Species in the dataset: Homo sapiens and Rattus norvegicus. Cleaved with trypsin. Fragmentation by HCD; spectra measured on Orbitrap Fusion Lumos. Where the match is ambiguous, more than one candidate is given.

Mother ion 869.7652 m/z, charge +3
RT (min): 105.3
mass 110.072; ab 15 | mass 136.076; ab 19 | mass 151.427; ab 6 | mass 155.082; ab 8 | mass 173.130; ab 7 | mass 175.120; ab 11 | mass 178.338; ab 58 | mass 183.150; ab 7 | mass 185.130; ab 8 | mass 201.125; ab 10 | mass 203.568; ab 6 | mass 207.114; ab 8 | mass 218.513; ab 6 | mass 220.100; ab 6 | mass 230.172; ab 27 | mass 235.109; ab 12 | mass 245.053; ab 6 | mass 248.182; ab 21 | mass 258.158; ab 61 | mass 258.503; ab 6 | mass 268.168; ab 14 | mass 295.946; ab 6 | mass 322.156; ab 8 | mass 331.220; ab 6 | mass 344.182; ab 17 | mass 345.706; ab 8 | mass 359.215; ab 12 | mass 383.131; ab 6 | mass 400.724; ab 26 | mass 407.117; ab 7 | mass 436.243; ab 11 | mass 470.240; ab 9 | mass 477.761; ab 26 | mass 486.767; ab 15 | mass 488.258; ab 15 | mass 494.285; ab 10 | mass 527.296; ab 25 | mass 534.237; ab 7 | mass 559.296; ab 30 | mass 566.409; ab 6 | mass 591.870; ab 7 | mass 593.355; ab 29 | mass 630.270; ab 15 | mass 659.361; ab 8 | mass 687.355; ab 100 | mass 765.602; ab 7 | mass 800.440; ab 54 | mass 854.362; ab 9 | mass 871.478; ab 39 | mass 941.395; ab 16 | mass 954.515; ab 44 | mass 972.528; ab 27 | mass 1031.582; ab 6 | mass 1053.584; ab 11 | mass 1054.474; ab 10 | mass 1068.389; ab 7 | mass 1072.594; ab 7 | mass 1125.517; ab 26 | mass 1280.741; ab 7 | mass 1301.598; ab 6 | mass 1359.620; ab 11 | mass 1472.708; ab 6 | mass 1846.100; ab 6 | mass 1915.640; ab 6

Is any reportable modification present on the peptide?
Yes, it has a TMT 6/10/11-plex tag on the N-terminus, carbamidomethylation on C17 and oxidation on M20.

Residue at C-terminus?
Arginine, written R.

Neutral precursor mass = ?
It comes to 2606.274 Da, via (m/z − 1.00728) × 3.

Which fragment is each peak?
{"y1": 175.120, "y2": 322.156, "y4": 534.237, "b1": 359.215, "b2": 488.258, "b3": 559.296, "b4": 687.355, "b5": 800.440, "b6": 871.478, "b7": 972.528, "y2-CH4SO": 258.158, "y4-CH4SO": 470.240, "y5-CH4SO": 630.270, "y7-CH4SO": 854.362, "y8-CH4SO": 941.395, "y9-CH4SO": 1054.474, "y10-CH4SO": 1125.517, "y12-CH4SO": 1359.620, "y13-CH4SO": 1472.708, "b7-H2O": 954.515, "b8-H2O": 1053.584, "a1": 331.220, "a4": 659.361, "H immonium": 110.072, "Y immonium": 136.076, "whole tag": 230.172}

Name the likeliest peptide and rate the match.
(+229.16)-EEAQLATVLAYALSSHC(+57.02)PDM(+15.99)R (very high, 99%)

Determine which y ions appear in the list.
y1, y2 and y4.

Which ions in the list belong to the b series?
b1, b2, b3, b4, b5, b6 and b7.

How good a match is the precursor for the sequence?
Against the calculated m/z of 869.7630, the error is +2.5 ppm.